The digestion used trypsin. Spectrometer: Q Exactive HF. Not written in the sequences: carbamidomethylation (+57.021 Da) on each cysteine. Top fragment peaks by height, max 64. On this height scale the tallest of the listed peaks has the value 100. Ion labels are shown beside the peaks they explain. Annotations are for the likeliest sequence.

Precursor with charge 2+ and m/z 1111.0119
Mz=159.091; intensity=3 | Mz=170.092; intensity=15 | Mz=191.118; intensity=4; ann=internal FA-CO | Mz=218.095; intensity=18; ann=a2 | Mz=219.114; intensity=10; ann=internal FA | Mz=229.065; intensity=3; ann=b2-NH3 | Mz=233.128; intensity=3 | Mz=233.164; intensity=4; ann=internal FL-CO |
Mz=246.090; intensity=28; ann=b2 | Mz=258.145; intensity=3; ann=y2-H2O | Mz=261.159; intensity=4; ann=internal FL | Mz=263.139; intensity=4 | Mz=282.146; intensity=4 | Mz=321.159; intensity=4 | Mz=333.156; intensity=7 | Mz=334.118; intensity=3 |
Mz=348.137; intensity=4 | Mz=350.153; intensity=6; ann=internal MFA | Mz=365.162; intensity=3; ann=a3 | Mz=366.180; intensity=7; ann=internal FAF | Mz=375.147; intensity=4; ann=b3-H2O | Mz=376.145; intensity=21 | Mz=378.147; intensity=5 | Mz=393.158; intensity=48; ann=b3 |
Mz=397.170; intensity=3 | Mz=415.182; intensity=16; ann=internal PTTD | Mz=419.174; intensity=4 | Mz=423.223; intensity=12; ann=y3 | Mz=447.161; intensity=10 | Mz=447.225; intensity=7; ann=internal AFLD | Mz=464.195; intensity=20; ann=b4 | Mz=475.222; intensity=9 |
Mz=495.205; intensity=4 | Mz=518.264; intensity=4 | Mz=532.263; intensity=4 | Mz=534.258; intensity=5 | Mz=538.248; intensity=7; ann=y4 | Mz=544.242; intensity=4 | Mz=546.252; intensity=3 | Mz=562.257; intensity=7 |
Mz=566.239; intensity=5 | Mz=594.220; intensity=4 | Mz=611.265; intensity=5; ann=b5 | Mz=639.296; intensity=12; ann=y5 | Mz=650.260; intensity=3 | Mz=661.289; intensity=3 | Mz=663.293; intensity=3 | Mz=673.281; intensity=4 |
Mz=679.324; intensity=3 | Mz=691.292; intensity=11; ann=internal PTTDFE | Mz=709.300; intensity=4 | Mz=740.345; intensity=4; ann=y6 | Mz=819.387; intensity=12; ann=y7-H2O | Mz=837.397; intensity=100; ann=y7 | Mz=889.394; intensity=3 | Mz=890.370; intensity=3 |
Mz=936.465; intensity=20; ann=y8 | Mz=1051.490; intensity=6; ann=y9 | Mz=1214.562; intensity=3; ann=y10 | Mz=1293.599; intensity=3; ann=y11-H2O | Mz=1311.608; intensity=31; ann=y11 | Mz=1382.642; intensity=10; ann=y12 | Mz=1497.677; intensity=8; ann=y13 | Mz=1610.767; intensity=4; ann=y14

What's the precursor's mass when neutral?
From (m/z − 1.00728) × 2 we get 2220.009 Da.

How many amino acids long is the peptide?
Number of residues: 19.

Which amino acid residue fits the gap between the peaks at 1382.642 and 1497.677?
It works out to 115.035, which fits aspartate (D) (residue mass 115.027).

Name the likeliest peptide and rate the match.
1) NMFAFLDAPYDVPTTDFEK 99%

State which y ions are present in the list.
y3, y4, y5, y6, y7, y8, y9, y10, y11, y12, y13 and y14.

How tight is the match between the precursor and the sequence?
theoretical_mz=1111.0115; error=+0.3 ppm.

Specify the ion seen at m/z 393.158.
m/z 393.158 is due to b3, that is, the first 3 residues (NMF), charge 1+.

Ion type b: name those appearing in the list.
b2, b3, b4 and b5.